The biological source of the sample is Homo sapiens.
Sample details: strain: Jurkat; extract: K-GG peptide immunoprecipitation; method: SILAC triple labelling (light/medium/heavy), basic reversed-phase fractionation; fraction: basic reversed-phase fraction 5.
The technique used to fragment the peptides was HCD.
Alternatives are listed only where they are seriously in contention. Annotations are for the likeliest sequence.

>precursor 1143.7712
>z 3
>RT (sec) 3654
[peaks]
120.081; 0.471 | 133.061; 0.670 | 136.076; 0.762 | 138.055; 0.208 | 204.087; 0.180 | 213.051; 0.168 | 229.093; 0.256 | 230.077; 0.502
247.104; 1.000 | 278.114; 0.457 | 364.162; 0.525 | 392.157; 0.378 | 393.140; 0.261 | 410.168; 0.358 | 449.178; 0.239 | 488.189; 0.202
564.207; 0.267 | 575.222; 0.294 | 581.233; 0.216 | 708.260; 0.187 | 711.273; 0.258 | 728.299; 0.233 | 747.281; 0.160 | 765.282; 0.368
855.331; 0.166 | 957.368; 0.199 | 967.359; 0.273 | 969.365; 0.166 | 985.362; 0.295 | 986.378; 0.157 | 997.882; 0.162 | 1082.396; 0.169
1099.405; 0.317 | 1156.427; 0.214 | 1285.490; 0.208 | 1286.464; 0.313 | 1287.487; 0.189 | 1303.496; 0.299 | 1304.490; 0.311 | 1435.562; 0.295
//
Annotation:
- 120.08: imm F
- 133.06: y(1)+
- 136.08: imm Y
- 229.09: b(4)+
- 230.08: y(2)-NH3+
- 247.10: y(2)+
- 278.11: int YN
- 364.16: a(5)+
- 392.16: b(5)+
- 393.14: y(3)-NH3+
- 410.17: y(3)+
- 449.18: b(6)+
- 488.19: b(7)-H2O+
- 564.21: y(5)-NH3+
- 575.22: b(8)-H2O+
- 581.23: y(5)+
- 711.27: y(6)-NH3+
- 728.30: y(6)+
- 765.28: b(10)+
- 957.37: y(8)+
- 967.36: b(12)-H2O+
- 985.36: b(12)+
- 1099.41: b(13)+
- 1156.43: b(14)+
- 1285.49: b(15)-H2O+
- 1286.46: b(15)-NH3+
- 1303.50: b(15)+
- 1304.49: y(12)-NH3+
- 1435.56: y(14)+
Proposed peptides:
1) GGGGYGGSGDGYNGFGNDGSNFGGGGSYNDFGNYNN (probable, 90%)
Modifications: none; Formula: C144H185N43O57; Error: +0.5 ppm; Bonds covered: 15 of 35; Measured neutral mass: 3428.292 Da; Order not fixed by the main ion series: G7-D10, G11-Y12, G16-F22, G23-Y28, N29-D30, G32-N33